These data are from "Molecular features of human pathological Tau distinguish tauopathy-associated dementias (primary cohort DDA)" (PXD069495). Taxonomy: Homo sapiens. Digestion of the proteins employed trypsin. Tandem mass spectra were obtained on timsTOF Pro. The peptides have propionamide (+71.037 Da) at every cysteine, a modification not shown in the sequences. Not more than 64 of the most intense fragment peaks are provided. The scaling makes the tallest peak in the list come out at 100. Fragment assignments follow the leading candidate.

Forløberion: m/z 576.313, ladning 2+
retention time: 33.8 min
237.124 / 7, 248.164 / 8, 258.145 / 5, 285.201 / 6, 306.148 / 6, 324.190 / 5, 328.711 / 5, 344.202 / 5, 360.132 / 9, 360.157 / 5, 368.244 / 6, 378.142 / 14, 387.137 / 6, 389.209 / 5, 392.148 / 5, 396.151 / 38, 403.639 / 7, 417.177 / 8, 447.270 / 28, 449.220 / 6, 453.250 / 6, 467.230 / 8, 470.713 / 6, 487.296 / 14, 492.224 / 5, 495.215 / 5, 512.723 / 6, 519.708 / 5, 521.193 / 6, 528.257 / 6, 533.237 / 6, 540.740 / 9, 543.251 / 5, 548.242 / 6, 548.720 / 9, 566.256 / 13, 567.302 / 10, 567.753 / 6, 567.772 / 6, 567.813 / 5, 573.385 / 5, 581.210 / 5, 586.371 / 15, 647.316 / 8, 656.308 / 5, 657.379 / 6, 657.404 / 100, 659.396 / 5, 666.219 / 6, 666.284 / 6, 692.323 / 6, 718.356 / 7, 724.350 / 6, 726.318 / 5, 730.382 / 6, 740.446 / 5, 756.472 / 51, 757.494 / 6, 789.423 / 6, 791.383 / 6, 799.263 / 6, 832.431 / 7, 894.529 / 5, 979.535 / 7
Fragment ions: {"487.296": "y4", "586.371": "y5 +V", "657.404": "y6 +A", "756.472": "y7 +V", "447.270": "y8++ +H", "396.151": "b3 +EEH", "495.215": "b4 +V", "566.256": "b5 +A", "378.142": "b3-H2O", "548.242": "b5-H2O", "647.316": "b6-H2O", "718.356": "b7-H2O", "567.302": "prec-H2O++"}
Plausible peptides:
* EEHVAVAQLR (confidence 0.99)
Matched intensity: 50% | Backbone bonds with an ion: 5 of 9 | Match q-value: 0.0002 | Protein match: Plectin (PLEC, Q15149) | Protein's organism: Homo sapiens | Measured neutral mass: 1150.611 Da | Cleavage: one end was not made by the enzyme